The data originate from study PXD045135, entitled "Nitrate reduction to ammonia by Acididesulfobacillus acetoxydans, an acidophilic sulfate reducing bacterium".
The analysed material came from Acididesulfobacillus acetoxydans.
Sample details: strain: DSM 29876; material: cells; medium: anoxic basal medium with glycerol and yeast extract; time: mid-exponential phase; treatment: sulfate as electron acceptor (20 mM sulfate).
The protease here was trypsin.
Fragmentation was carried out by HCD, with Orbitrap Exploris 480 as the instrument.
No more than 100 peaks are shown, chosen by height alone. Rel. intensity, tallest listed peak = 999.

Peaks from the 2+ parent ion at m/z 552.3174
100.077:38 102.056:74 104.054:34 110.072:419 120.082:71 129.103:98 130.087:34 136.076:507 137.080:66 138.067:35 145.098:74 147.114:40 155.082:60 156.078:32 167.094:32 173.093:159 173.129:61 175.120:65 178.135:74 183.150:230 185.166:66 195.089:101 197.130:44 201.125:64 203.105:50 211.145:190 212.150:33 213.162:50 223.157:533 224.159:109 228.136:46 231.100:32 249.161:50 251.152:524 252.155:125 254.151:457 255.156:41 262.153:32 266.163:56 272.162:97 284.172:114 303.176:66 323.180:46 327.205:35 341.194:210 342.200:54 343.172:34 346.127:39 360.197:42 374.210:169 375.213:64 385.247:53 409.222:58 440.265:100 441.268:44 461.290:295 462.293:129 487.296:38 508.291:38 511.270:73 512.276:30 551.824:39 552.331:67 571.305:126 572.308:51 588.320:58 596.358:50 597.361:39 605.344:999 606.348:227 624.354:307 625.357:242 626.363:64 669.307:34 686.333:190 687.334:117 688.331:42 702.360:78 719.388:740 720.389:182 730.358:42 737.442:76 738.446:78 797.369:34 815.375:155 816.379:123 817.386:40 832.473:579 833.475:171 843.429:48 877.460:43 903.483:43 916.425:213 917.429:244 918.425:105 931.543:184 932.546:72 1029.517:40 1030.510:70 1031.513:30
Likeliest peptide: ATVLNPVFSR, secure, 99%
Mods: none | Chemical formula: C50H82N14O14 | Monoisotopic mass: 1102.6135 Da | Bonds covered: 8 of 9 | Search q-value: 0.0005 | Protein: Glycoside hydrolase superfamily (DEACI_0245, A0A8S0W691) | Position in protein: 49-58 | Neutral mass: 1102.620 Da | Cleavage: one end was not made by the enzyme | Stretches of unproven order: A1-T2
Fragment matches:
y1 +R: 175.120
y2 +S: 262.153
y3 +F: 409.222
y4 +V: 508.291
y5 +P: 605.344
y5++: 303.176
y6 +N: 719.388
y6++: 360.197
y7 +L: 832.473
y8 +V: 931.543
b2 +AT: 173.093
b3 +V: 272.162
b4 +L: 385.247
y5-NH3: 588.320
y6-NH3: 702.360
b2-H2O: 155.082
b3-H2O: 254.151
a2: 145.098
internal VLN: 327.205
imm F: 120.082
b3-H2O M+1: 255.156
y5 M+1: 606.348
y6 M+1: 720.389
y7 M+1: 833.475
y8 M+1: 932.546